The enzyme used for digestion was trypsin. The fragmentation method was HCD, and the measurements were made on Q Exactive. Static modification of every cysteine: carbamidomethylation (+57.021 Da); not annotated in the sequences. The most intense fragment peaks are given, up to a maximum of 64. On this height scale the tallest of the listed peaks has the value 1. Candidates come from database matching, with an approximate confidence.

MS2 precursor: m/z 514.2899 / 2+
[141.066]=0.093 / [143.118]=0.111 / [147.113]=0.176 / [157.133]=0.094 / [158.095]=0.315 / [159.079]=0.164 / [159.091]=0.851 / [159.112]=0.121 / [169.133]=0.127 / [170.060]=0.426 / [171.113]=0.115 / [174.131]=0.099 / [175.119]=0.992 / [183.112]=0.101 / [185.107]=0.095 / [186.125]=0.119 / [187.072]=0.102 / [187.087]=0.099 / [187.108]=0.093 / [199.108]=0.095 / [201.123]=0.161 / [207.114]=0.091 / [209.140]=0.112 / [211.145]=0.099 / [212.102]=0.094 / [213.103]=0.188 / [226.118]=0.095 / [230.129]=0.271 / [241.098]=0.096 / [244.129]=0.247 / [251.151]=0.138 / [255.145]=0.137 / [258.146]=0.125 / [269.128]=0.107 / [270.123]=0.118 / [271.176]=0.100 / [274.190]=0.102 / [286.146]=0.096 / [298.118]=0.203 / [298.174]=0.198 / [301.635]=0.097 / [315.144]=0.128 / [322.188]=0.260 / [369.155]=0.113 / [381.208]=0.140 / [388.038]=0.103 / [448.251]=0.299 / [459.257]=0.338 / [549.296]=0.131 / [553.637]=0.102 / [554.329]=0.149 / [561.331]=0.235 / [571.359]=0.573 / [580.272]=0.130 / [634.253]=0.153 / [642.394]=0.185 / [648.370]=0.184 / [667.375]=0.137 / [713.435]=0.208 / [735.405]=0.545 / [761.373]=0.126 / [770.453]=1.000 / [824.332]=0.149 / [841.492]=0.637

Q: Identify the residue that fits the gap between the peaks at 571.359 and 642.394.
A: For a gap of 71.035, the match is alanine (A), with residue mass 71.037.

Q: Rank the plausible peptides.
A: WAGAAPTVVR
Probability: 99%
Other possibilities: none

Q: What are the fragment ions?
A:
158.095 y1-NH3
159.091 immonium W
171.113 internal-PT-CO
175.119 y1
183.112 internal-TV-H2O
199.108 internal-PT
201.123 internal-TV
230.129 a2
274.190 y2
315.144 b3
554.329 y5-NH3
571.359 y5
642.394 y6
713.435 y7
770.453 y8
841.492 y9

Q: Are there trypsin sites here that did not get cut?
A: None.

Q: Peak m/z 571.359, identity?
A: At m/z 571.359 the ion is y5, which denotes the last 5 residues (PTVVR), charge 1+.

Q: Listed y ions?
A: y1, y2, y5, y6, y7, y8 and y9.

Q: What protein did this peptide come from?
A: Mitochondrial 2-oxoglutarate/malate carrier protein (MMYC01_207696, A0A175VWA6), residues 205 to 214.